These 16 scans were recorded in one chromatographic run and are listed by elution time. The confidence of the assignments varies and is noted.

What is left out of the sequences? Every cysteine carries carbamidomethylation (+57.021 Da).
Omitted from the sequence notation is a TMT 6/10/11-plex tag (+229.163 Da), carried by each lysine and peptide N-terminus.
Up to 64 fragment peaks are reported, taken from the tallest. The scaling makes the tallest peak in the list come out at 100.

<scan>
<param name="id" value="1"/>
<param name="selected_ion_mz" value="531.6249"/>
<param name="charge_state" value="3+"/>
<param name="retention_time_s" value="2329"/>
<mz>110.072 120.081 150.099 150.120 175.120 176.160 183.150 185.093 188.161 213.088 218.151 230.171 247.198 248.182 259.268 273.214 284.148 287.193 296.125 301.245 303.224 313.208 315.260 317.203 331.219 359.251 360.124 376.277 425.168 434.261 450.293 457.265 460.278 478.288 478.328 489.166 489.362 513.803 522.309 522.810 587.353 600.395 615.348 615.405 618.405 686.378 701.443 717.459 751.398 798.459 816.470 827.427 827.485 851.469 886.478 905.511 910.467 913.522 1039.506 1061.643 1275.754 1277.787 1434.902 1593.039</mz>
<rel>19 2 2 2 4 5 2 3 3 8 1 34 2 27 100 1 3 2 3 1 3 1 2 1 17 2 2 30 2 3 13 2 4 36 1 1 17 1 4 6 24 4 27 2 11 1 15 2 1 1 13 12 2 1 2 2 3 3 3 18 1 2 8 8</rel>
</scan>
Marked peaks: 110.07 immonium H | 120.08 immonium F | 185.09 internal PD-28 | 213.09 internal PD | 230.17 cleaved tag | 303.22 a1 | 331.22 b1 | 359.25 y1-17 | 360.12 internal PDM(ox) | 376.28 y1 | 450.29 a2 | 460.28 b2-18 | 478.29 b2 | 489.17 internal PDM(ox)E | 489.36 y2 | 587.35 a3 | 600.40 y3-18 | 615.35 b3 | 618.41 y3 | 701.44 y4-64 | 816.47 y5-64 | 827.43 b5 | 910.47 b6-64 | 913.52 y6-64 | 1039.51 b7-64
Peptide: TFHPDM(ox)EIK with an M+1 precursor
Certainty: almost certain, 99%
Formula: C66[13C]8H116N14[15N]2O20S | Matched intensity: 57% | Organism: Bacillus subtilis | Residues whose order the peaks leave open: P4-D5

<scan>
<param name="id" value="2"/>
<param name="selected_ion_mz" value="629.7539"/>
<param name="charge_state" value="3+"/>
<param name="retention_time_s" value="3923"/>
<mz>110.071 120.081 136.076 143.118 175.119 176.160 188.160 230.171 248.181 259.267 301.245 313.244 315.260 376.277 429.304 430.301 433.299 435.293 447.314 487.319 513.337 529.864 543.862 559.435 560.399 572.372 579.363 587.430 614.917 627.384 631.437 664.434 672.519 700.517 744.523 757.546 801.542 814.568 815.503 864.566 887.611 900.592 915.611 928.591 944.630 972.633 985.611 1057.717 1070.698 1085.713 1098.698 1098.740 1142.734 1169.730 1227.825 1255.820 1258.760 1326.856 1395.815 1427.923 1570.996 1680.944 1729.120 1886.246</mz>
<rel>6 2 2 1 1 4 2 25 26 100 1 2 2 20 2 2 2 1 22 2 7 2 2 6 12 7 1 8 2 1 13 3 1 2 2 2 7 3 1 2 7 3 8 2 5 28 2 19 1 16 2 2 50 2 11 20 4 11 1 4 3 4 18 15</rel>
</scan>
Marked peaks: 230.17 cleaved tag | 376.28 y1 | 429.30 y2-18 | 447.31 y2 | 559.44 a1 | 560.40 y3 | 587.43 b1 | 631.44 y4 | 672.52 a2 | 700.52 b2 | 744.52 y5 | 801.54 y6 | 887.61 a5 | 915.61 b5 | 944.63 a6 | 972.63 b6 | 1057.72 a7 | 1085.71 b7 | 1142.73 b8 | 1227.83 a9 | 1255.82 b9 | 1326.86 b10 | 1886.25 p
Peptide: KLGGTGLGLAIAK with an M+1 precursor
Certainty: almost certain, 99%
Formula: C78[13C]12H159N18[15N]3O21 | Matched intensity: 56% | Organism: Bacillus subtilis | Residues whose order the peaks leave open: G3-T5

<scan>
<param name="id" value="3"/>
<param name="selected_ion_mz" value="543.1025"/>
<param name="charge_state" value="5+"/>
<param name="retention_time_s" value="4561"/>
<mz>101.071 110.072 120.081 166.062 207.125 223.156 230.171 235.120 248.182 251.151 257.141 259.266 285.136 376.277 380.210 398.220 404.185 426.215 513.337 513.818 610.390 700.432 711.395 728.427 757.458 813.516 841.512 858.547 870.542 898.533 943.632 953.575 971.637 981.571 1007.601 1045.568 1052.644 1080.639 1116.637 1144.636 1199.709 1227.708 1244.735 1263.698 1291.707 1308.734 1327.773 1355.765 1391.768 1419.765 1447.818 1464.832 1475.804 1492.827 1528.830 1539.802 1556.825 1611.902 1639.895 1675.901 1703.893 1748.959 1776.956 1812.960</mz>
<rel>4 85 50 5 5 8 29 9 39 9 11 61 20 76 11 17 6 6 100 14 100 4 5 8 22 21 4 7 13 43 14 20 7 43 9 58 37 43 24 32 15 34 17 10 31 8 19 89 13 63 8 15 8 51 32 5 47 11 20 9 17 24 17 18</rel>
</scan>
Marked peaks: 101.07 immonium Q | 110.07 immonium H | 120.08 immonium F | 207.13 internal PH-28 | 223.16 internal HL-28 | 230.17 cleaved tag | 235.12 internal PH | 251.15 internal HL | 257.14 internal HF-28 | 285.14 internal HF | 376.28 y1 | 398.22 internal FHL | 513.34 y2 | 610.39 y3 | 700.43 a4 | 711.40 b4-17 | 728.43 b4 | 757.46 y4 | 813.52 a5 | 841.51 b5 | 870.54 y5 | 898.53 b6 | 981.57 b7-64 | 1007.60 y6 | 1045.57 b7 | 1080.64 b8-64 | 1116.64 a8 | 1144.64 b8 | 1227.71 b9-64 | 1291.71 b9 | 1355.77 b10-64 | 1391.77 a10 | 1419.77 b10 | 1492.83 b11-64 | 1528.83 a11 | 1539.80 b11-17 | 1556.83 b11 | 1639.90 b12-64 | 1675.90 a12 | 1703.89 b12 | 1748.96 y12-64 | 1776.96 b13-64 | 1812.96 y12
Peptide: VRENIGM(ox)VFQHFHLFPHK with an M+1 precursor
Certainty: almost certain, 99%
Formula: C121[13C]8H194N32[15N]2O28S | Matched intensity: 80% | Organism: Bacillus subtilis | Residues whose order the peaks leave open: V1-N4

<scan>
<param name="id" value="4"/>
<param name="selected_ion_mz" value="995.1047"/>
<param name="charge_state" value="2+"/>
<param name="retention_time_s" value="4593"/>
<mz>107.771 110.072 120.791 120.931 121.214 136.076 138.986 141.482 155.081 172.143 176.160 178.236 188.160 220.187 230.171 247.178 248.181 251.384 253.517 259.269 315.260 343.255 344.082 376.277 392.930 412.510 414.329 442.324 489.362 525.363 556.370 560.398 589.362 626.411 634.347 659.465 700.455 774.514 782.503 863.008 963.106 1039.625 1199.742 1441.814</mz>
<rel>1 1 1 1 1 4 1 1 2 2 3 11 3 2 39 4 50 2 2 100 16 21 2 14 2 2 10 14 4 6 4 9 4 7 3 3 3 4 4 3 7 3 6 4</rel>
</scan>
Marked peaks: 230.17 cleaved tag | 315.26 a1 | 343.26 b1 | 376.28 y1 | 414.33 a2 | 442.32 b2 | 489.36 y2 | 525.36 b3-64 | 560.40 y3 | 589.36 b3 | 626.41 b4-64 | 659.47 y4 | 782.50 b6-64 | 1199.74 y11
Peptide: IVM(ox)TVGAGGALNVALK with an M+1 precursor
Certainty: almost certain, 99%
Formula: C83[13C]8H160N20[15N]2O24S | Matched intensity: 40% | Organism: Bacillus subtilis | Residues whose order the peaks leave open: T4-V5, G6-N12

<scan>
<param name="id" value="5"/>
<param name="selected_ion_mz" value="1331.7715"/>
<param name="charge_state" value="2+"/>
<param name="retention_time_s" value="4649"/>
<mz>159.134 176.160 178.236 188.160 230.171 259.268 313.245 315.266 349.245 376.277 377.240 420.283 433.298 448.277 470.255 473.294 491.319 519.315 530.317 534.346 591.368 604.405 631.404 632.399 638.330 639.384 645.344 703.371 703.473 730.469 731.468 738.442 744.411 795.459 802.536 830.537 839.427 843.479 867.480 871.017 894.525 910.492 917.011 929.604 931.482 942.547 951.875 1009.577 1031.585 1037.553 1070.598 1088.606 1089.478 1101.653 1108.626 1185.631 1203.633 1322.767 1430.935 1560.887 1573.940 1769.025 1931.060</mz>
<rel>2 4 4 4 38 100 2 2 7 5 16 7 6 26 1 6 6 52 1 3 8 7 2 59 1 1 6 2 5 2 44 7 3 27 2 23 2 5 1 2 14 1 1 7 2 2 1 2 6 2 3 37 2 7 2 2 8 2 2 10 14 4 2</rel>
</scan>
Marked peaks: 230.17 cleaved tag | 349.25 a1 | 376.28 y1 | 377.24 b1 | 420.28 a2 | 433.30 y2 | 448.28 b2 | 473.29 internal DK | 491.32 a3 | 519.32 b3 | 530.32 internal GDK | 534.35 y3 | 591.37 y4 | 604.41 a4 | 632.40 b4 | 645.34 internal GDKN(deam) | 703.47 a5 | 731.47 b5 | 738.44 y5 | 795.46 y6 | 802.54 a6 | 830.54 b6 | 894.53 y7 | 929.60 b7 | 1031.59 y8 | 1070.60 y9-18 | 1088.61 y9 | 1101.65 b9 | 1185.63 y10-18 | 1203.63 y10 | 1322.77 p-17^2 | 1560.89 y11 | 1573.94 b11
Peptide: FAALVVVGDKN(deam)GHVGFGTGK with an M+1 precursor
Certainty: highly likely, 90%
Formula: C114[13C]12H200N27[15N]3O32 | Matched intensity: 75% | Organism: Bacillus subtilis | Residues whose order the peaks leave open: G8-D9

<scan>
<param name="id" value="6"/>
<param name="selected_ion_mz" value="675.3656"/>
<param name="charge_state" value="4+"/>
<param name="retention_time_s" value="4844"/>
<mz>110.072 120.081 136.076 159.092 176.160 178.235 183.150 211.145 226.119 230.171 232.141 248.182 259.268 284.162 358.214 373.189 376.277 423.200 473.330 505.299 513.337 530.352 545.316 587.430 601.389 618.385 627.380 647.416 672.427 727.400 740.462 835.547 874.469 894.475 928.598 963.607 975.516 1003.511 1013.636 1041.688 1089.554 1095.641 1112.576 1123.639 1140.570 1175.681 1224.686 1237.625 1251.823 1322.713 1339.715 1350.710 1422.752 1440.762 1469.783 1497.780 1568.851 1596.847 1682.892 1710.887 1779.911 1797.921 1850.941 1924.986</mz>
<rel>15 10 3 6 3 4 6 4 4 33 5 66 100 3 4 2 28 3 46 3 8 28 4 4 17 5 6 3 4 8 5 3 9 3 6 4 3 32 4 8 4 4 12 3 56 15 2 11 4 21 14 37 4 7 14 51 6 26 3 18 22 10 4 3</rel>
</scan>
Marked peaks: 110.07 immonium H | 120.08 immonium F | 159.09 immonium W | 183.15 internal PI-28 | 211.15 internal PI | 226.12 internal AGP | 230.17 cleaved tag | 358.21 internal PIF | 376.28 y1 | 473.33 y2 | 530.35 y3 | 601.39 y4 | 672.43 y5 | 727.40 b4 | 874.47 b5 | 975.52 a6 | 1003.51 b6 | 1112.58 a7 | 1140.57 b7 | 1237.63 b8 | 1322.71 a9 | 1350.71 b9 | 1469.78 a10 | 1497.78 b10 | 1568.85 a11 | 1596.85 b11 | 1682.89 a12 | 1710.89 b12 | 1779.91 b13-18 | 1797.92 b13 | 1850.94 b14-18
Peptide: Q(-nh3)TWVFEHPIFVNSAGTAAGPK
Certainty: more likely than not, 70%

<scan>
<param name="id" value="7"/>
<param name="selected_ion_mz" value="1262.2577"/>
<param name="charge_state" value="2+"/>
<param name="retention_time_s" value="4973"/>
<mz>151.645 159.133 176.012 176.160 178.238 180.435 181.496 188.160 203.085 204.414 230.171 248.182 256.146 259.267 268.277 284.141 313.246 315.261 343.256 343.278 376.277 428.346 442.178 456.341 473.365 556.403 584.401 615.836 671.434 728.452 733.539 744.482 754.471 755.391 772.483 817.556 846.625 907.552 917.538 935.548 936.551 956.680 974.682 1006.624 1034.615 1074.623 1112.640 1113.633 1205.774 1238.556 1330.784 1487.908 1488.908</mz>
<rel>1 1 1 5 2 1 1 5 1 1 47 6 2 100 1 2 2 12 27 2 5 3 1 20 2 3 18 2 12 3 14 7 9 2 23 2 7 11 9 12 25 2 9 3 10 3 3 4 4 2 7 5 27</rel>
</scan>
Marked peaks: 230.17 cleaved tag | 256.15 internal PW-28 | 284.14 internal PW | 315.26 a1 | 343.26 b1 | 376.28 y1 | 428.35 a2 | 456.34 b2 | 556.40 a3 | 584.40 b3 | 671.43 b4 | 728.45 internal EQLK | 733.54 y2 | 744.48 a5 | 754.47 b5-18 | 772.48 b5 | 846.63 y3 | 907.55 a6 | 917.54 b6-18 | 935.55 b6 | 936.55 b6+i | 974.68 y4 | 1006.62 a7 | 1034.62 b7 | 1487.91 y8 | 1488.91 y8+i
Peptide: LLQSTYVPWTEQLKK with an M+2 precursor
Certainty: almost certain, 99%
Formula: C110[13C]12H196N23[15N]3O30 | Matched intensity: 66% | Organism: Bacillus subtilis | Residues whose order the peaks leave open: P8-E11

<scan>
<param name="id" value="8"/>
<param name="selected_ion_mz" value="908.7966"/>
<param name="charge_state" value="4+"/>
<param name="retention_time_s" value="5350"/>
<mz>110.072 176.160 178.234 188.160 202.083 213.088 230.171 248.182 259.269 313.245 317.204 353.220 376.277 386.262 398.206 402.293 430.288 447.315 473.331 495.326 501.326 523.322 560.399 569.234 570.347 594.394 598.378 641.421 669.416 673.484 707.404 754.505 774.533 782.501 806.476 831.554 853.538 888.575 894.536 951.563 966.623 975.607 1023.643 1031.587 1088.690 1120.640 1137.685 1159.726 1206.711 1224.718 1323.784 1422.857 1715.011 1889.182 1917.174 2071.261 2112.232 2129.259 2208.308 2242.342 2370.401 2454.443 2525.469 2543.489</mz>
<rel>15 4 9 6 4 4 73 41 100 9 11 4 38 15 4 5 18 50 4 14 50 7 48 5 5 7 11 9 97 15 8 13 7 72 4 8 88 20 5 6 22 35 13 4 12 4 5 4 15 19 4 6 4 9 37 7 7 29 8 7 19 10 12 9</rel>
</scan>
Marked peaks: 110.07 immonium H | 202.08 internal NS | 213.09 internal PD | 230.17 cleaved tag | 317.20 b1 | 353.22 internal IAPA | 376.28 y1 | 402.29 a2 | 430.29 b2 | 447.32 y2 | 473.33 a3 | 495.33 internal HK | 501.33 b3 | 523.32 internal PAIALG | 560.40 y3 | 570.35 internal KPD | 594.39 internal VHK | 598.38 b4 | 641.42 a5 | 669.42 b5 | 673.48 y4 | 707.40 internal HKPD | 754.51 a6 | 774.53 y5 | 782.50 b6 | 831.55 y6 | 853.54 b7 | 888.58 y7 | 966.62 b8 | 975.61 y8 | 1023.64 b9 | 1088.69 y9 | 1137.69 b10 | 1159.73 y10 | 1206.71 b11-18 | 1224.72 b11 | 1323.78 b12 | 1422.86 b13 | 1889.18 a15 | 1917.17 b15 | 2071.26 y16 | 2112.23 b17-17 | 2129.26 b17 | 2208.31 y17 | 2242.34 b18 | 2370.40 b19 | 2454.44 b20-17 | 2525.47 b21-17
Peptide: SIAPAIALGNSVVHKPDIQTAISGGTIIAK with an M+2 precursor
Certainty: about even, 50%
Not ruled out: SIAPAIALGNSVVHKPDIQTALSGGTIIAK with an M+2 precursor (about even, 50%)
The I/L forms fit the peaks equally well.

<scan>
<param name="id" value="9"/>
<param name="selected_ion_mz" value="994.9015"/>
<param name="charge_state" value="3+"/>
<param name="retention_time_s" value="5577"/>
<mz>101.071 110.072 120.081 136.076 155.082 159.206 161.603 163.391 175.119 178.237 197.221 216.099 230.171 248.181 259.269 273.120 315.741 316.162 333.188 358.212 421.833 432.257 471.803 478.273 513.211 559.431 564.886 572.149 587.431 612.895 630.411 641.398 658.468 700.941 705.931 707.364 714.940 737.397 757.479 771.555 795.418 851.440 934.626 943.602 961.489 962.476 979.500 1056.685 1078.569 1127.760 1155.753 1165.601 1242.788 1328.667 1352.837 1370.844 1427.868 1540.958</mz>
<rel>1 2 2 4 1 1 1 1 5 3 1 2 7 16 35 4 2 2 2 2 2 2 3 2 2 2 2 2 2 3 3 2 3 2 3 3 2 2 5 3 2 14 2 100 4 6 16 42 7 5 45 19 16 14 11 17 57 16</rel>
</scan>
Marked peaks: 101.07 immonium Q | 120.08 immonium F | 136.08 immonium Y | 175.12 y1 | 216.10 internal SQ | 230.17 cleaved tag | 273.12 internal SQG | 316.16 y3-17 | 333.19 y3 | 432.26 y4 | 559.43 a1 | 587.43 b1 | 612.90 b8-18^2 | 658.47 b2 | 705.93 b10-17^2 | 737.40 y7 | 771.56 b3 | 851.44 y9 | 943.60 b5 | 961.49 y10-18 | 962.48 y10-17 | 979.50 y10 | 1056.69 b6 | 1078.57 y11 | 1127.76 a7 | 1155.75 b7 | 1165.60 y12 | 1242.79 b8 | 1328.67 y13 | 1352.84 b9-18 | 1370.84 b9 | 1427.87 b10 | 1540.96 b11
Peptide: KAIGDLVSQGLLYSVQGGGTFVASR with an M+1 precursor
Certainty: almost certain, 99%
Formula: C128[13C]8H223N33[15N]2O39 | Matched intensity: 81% | Organism: Bacillus subtilis | Residues whose order the peaks leave open: G4-D5, G19-F21, A23-S24

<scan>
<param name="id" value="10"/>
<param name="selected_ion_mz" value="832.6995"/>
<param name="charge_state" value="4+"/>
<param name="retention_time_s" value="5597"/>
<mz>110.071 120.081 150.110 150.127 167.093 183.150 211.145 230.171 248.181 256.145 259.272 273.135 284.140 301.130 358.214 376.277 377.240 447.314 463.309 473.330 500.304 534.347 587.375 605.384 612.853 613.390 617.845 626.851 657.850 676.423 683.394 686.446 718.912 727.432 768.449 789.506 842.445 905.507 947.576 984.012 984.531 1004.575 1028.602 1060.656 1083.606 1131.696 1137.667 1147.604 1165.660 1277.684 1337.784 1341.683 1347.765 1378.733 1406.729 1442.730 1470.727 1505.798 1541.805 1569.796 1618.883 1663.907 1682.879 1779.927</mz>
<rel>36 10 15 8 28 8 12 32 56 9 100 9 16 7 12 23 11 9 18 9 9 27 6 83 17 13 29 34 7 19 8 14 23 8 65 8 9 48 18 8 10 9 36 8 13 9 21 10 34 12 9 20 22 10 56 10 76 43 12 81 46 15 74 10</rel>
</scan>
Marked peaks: 110.07 immonium H | 120.08 immonium F | 230.17 cleaved tag | 358.21 internal PLF | 376.28 y1 | 463.31 y2 | 500.30 b3 | 534.35 y3 | 587.38 y4-18 | 605.38 y4 | 613.39 b4 | 727.43 b5 | 768.45 y5 | 905.51 y6 | 984.53 b8-64 | 1004.58 y7 | 1083.61 b9-64 | 1147.60 b9 | 1505.80 b12-64 | 1541.81 a12 | 1569.80 b12 | 1618.88 b13-64 | 1663.91 p^2 | 1682.88 b13
Peptide: GNVINM(ox)SSVHERIPWPLFVHYAASK with an M+1 precursor
Certainty: highly likely, 90%
Not ruled out: GNVIN(deam)M(ox)SSVHERIPWPLFVHYAASK (less likely, 5%)
Deamidation and a 13C precursor both add about 1 Da.
Formula: C147[13C]8H238N38[15N]2O39S | Matched intensity: 46% | Organism: Bacillus subtilis | Residues whose order the peaks leave open: G1-V3, M6-V9, H10-R12, P14-F18

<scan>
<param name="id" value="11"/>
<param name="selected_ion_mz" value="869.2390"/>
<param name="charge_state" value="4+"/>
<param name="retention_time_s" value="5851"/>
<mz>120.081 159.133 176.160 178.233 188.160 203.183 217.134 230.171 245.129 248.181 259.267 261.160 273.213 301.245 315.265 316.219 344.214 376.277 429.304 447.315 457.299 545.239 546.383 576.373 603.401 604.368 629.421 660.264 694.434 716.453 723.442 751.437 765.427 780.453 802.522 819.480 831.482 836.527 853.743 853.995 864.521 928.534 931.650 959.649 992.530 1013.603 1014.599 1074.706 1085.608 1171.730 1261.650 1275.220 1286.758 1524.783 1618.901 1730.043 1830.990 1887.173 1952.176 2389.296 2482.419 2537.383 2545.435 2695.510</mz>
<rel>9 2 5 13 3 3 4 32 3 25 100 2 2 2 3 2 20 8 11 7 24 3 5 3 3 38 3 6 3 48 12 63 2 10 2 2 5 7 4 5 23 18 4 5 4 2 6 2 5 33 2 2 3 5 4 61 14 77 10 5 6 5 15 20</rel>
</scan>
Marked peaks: 120.08 immonium F | 230.17 cleaved tag | 316.22 a1 | 344.21 b1 | 376.28 y1 | 429.30 a2 | 447.32 y2 | 457.30 b2 | 545.24 internal PFGQD | 546.38 y3 | 576.37 a3 | 604.37 b3 | 629.42 y4-64 | 660.26 internal PFGQDD | 716.45 y5-64 | 723.44 a4 | 751.44 b4 | 780.45 y5 | 831.48 y6-64 | 836.53 a5 | 864.52 b5 | 928.53 y7-64 | 959.65 internal PFKK | 992.53 y7 | 1171.73 internal PFKKPN(deam) | 1887.17 y11-64 | 2482.42 b15
Peptide: NIFFIPFGQDDPFKKPN(deam)SM(ox)VAK
Certainty: highly likely, 85%
Formula: C152[13C]16H257N31[15N]4O41S | Matched intensity: 58% | Organism: Bacillus subtilis | Residues whose order the peaks leave open: P6-K15, P16-N17, S18-M19

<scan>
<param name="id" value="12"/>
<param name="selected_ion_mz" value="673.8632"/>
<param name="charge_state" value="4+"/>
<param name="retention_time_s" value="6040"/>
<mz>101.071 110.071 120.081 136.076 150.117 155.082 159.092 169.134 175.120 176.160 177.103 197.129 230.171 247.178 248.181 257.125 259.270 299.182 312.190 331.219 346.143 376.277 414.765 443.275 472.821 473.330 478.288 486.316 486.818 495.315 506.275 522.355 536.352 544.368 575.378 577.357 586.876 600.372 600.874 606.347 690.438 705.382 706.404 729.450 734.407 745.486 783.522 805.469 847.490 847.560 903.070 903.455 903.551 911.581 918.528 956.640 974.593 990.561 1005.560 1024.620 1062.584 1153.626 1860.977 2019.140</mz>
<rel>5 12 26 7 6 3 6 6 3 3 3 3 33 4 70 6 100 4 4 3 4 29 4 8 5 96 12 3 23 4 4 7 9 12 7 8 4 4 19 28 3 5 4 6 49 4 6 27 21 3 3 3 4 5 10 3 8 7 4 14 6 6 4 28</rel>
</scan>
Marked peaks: 101.07 immonium Q | 120.08 immonium F | 136.08 immonium Y | 230.17 cleaved tag | 257.13 internal GQA | 331.22 b1 | 376.28 y1 | 473.33 y2 | 478.29 b2 | 544.37 y3 | 606.35 b3 | 729.45 y5 | 734.41 b4 | 847.49 b5 | 918.53 b6 | 990.56 y8 | 1005.56 b7 | 1062.58 b8 | 1153.63 y9
Peptide: TFQQLASGFDTIYGGFGQAPK with an M+1 precursor
Certainty: almost certain, 99%
Formula: C119[13C]8H189N27[15N]2O35 | Matched intensity: 44% | Organism: Bacillus subtilis | Residues whose order the peaks leave open: F9-I12, G14-F16, G17-Q18

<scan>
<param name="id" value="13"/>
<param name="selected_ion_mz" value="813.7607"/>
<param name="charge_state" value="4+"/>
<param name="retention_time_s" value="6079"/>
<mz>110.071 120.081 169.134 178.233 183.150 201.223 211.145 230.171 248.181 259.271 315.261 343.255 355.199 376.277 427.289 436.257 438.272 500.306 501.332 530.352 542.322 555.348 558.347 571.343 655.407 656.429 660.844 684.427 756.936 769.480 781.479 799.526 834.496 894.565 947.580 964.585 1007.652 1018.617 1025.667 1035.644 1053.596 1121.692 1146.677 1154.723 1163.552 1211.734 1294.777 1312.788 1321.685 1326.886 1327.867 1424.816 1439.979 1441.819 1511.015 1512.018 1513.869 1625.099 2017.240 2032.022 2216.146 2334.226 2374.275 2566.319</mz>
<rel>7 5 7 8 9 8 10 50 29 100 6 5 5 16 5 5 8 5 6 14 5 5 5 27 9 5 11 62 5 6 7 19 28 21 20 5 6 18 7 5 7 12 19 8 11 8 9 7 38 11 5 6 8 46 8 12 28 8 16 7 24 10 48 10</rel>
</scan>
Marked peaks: 230.17 cleaved tag | 376.28 y1 | 756.94 b12^2 | 799.53 y6 | 1007.65 b7-18 | 1025.67 b7 | 1154.72 b8 | 1211.73 b9 | 1294.78 b10-18 | 1312.79 b10 | 1326.89 y9 | 1424.82 b11-17 | 1439.98 y10 | 1441.82 b11 | 1511.02 y11 | 1512.02 y11+i
Peptide: RIVVLTNEGTEALLALGIKPVGAVK with an M+3 precursor
Certainty: highly likely, 90%
Formula: C140[13C]12H265N34[15N]3O39 | Matched intensity: 24% | Organism: Bacillus subtilis | Residues whose order the peaks leave open: R1-N7, G17-K19, P20-V24

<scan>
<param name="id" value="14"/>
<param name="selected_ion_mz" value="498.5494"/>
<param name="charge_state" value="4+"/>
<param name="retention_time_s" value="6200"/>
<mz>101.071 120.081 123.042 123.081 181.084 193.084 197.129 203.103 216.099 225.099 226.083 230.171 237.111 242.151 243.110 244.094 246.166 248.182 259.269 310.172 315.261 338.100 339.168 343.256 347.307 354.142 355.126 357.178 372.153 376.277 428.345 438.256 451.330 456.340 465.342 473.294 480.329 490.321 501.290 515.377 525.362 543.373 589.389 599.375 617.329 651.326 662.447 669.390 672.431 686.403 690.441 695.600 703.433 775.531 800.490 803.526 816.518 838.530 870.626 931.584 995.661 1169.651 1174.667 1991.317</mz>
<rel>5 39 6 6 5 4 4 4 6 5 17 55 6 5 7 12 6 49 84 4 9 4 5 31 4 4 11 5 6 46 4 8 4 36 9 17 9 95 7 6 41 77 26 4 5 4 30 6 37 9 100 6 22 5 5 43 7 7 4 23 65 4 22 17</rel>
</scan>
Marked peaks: 101.07 immonium Q | 120.08 immonium F | 216.10 internal NE-28 | 226.08 internal NE-18 | 230.17 cleaved tag | 242.15 internal LQ | 243.11 internal QN | 244.09 internal NE | 315.26 a1 | 339.17 internal NEL-18 | 343.26 b1 | 354.14 internal QNE-18 | 357.18 internal NEL | 372.15 internal QNE | 376.28 y1 | 428.35 a2 | 456.34 b2 | 473.29 y2-17 | 490.32 y2 | 515.38 a3 | 525.36 b3-18 | 543.37 b3 | 589.39 y3 | 662.45 a4 | 672.43 b4-18 | 686.40 y4-17 | 690.44 b4 | 703.43 y4 | 775.53 a5 | 803.53 b5 | 816.52 y5 | 931.58 b6 | 1169.65 y8-18 | 1174.67 b8
Peptide: LISFLQNELNVNK with an M+1 precursor
Certainty: almost certain, 99%
Formula: C85[13C]8H154N20[15N]2O25 | Matched intensity: 70% | Organism: Bacillus subtilis | Residues whose order the peaks leave open: N7-E8

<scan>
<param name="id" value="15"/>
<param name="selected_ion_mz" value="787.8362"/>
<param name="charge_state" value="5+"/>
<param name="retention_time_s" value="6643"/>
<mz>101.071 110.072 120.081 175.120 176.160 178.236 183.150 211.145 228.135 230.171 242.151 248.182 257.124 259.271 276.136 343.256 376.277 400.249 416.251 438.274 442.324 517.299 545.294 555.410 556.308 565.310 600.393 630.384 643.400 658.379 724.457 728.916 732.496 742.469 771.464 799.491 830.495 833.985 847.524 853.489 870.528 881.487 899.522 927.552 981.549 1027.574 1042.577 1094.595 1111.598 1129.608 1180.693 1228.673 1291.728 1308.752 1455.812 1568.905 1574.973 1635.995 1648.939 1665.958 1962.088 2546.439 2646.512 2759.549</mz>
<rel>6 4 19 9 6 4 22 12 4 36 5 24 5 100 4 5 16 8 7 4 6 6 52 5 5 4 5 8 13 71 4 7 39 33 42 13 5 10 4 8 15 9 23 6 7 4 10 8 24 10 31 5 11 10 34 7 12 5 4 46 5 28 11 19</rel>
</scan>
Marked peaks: 101.07 immonium Q | 120.08 immonium F | 175.12 y1 | 183.15 internal PI-28 | 211.15 internal PI | 228.14 internal IN | 230.17 cleaved tag | 242.15 internal LQ | 257.12 internal QQ | 276.14 internal FQ | 416.25 b1 | 438.27 internal PINL | 517.30 a2 | 545.29 b2 | 630.38 a3 | 658.38 b3 | 732.50 y4 | 771.46 b4 | 830.50 y5-17 | 847.52 y5 | 899.52 b5 | 1027.57 b6 | 1180.69 y8 | 1291.73 y9-17 | 1308.75 y9 | 1455.81 y10 | 1568.91 y11 | 1648.94 y12-17 | 1665.96 y12 | 1962.09 b15-64 | 2546.44 y20 | 2759.55 y22
Peptide: WELLQQM(ox)NVGTRPINLEPIFQGYIDSLKR with an M+2 precursor
Certainty: highly likely, 95%
Formula: C173[13C]8H288N44[15N]2O49S | Matched intensity: 59% | Organism: Homo sapiens | Residues whose order the peaks leave open: N8-V9, G10-E17, G22-I24, S26-K28

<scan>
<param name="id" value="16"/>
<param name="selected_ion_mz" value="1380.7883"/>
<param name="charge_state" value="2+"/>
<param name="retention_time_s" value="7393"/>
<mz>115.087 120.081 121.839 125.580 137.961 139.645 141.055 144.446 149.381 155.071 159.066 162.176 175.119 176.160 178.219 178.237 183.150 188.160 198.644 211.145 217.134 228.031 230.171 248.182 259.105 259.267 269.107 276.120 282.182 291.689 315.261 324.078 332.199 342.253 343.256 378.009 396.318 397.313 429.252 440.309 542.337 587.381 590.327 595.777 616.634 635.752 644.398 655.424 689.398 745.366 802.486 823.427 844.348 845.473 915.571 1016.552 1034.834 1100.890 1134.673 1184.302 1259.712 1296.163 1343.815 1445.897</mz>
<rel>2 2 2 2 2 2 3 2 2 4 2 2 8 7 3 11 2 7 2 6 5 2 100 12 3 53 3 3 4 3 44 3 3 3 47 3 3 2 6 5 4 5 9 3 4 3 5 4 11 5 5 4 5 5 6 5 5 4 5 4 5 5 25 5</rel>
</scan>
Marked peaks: 120.08 immonium F | 175.12 y1 | 230.17 cleaved tag | 259.11 internal GGGS | 282.18 internal PIA | 315.26 a1 | 332.20 internal IAF | 343.26 b1 | 429.25 y4-17 | 440.31 b2 | 542.34 internal PIAFL | 587.38 b3 | 590.33 y6 | 644.40 b4 | 655.42 internal PIAFLI | 689.40 y7 | 802.49 y8 | 845.47 b7 | 915.57 y9 | 1016.55 b10 | 1343.82 y13
Peptide: LPFGGGSGGGVSITPIAFLIVGSTGIR with an M+1 precursor
Certainty: highly likely, 90%
Formula: C124[13C]4H208N31[15N]O35 | Matched intensity: 59% | Organism: Bacillus subtilis | Residues whose order the peaks leave open: G5-S7, V11-T14, P15-F18, G22-I26

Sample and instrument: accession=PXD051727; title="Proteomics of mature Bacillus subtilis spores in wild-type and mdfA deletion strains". Organism(s): Bacillus subtilis PY79. The protein sample was treated with trypsin for digestion. Analysis was carried out on Orbitrap Fusion.